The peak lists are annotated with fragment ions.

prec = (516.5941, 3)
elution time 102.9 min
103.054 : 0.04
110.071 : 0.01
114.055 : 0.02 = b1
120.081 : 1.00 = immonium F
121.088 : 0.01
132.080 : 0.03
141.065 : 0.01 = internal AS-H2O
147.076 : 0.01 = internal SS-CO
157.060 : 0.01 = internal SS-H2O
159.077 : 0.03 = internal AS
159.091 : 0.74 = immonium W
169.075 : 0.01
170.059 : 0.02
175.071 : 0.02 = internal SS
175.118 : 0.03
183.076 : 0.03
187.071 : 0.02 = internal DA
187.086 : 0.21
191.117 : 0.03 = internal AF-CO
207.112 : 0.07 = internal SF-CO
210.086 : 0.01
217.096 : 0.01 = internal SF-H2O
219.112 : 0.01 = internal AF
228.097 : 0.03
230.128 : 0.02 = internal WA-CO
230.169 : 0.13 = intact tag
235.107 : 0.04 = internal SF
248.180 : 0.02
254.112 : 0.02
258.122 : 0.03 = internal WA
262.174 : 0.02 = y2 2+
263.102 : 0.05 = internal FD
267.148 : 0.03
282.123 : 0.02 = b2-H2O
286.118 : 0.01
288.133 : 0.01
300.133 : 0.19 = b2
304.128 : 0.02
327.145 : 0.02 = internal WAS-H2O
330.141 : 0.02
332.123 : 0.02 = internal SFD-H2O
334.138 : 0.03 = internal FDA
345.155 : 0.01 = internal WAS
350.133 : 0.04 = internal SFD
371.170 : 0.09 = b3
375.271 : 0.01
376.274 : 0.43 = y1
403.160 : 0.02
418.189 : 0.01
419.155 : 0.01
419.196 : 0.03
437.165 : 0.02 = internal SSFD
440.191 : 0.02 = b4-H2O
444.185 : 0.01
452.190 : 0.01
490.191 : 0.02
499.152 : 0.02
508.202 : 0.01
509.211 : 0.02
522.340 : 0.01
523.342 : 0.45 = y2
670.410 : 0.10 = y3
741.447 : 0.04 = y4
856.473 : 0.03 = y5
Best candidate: (+42.01)-AWASSFDAFFK(+229.16)
Probability correct: 99%
Molecular formula: C73[13C]4H103N14[15N]O19
Bond coverage: 8 of 10
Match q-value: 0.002
Neutral mass: 1546.760 Da
Stretches of unproven order: S4-F6

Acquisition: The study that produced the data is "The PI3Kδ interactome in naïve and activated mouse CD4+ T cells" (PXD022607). The sample is from Mus musculus. Experimental condition: material: CD4+ T cell blasts; extract: streptavidin affinity purification; mixed: p110δ-AviTag vs control pull-down, unstimulated vs TCR-stimulated. Proteolysis was carried out with trypsin. MS2 spectra: HCD, acquired on Q Exactive Plus.